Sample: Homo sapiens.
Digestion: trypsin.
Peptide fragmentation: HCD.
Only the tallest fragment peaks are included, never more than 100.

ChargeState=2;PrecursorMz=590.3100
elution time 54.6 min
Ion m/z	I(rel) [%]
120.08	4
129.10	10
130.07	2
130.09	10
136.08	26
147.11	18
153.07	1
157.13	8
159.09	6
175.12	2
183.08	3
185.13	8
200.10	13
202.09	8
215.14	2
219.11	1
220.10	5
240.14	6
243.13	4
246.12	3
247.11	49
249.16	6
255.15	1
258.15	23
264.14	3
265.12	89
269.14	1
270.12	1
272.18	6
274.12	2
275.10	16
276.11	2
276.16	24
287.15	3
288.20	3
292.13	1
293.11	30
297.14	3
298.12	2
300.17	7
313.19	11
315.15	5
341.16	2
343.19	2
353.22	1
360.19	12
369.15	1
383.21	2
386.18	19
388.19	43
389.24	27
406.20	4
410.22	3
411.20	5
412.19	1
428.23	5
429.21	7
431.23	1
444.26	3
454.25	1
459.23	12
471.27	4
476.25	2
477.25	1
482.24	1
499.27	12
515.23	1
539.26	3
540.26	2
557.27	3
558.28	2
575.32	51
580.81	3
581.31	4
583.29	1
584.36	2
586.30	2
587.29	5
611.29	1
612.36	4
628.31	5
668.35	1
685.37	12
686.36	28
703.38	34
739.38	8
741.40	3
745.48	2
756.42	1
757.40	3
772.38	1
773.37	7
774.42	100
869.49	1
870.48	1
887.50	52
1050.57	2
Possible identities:
  Q(deam)YLAQWLEK [98%]
Monoisotopic mass: 1178.5972 Da; Precursor mass error: +7.0 ppm; Explained intensity: 80%; Bond coverage: 8 of 8; From protein: Signal transducer and activator of transcription 1-alpha/beta (STAT1, P42224); Precursor neutral mass: 1178.605 Da; Residues the ladder does not order: none
Ions assigned:
- y(1)-H2O, 129.10
- y(1)-NH3, 130.09
- Y immonium, 136.08
- y(1), 147.11
- int LA-CO, 157.13
- W immonium, 159.09
- int LA, 185.13
- int AQ, 200.10
- int LE-CO, 215.14
- int LE, 243.13
- y(2)-H2O, 258.15
- a(2), 265.12
- int WL-CO, 272.18
- b(2)-H2O, 275.10
- y(2), 276.16
- int QW-CO, 287.15
- b(2), 293.11
- int WL, 300.17
- int LAQ, 313.19
- int QW, 315.15
- y(5)-H2O^2, 343.19
- int AQW, 386.18
- b(3)-H2O, 388.19
- y(3), 389.24
- b(3), 406.20
- int WLE-H2O, 411.20
- int QWL, 428.23
- int WLE, 429.21
- y(7)^2, 444.26
- b(4)-H2O, 459.23
- int YLAQ, 476.25
- int LAQW, 499.27
- y(4), 575.32
- b(5)-H2O, 587.29
- y(5)-H2O, 685.37
- y(5)-NH3, 686.36
- y(5), 703.38
- y(6)-NH3, 757.40
- b(6)-H2O, 773.37
- y(6), 774.42
- y(7)-H2O, 869.49
- y(7)-NH3, 870.48
- y(7), 887.50
- y(8), 1050.57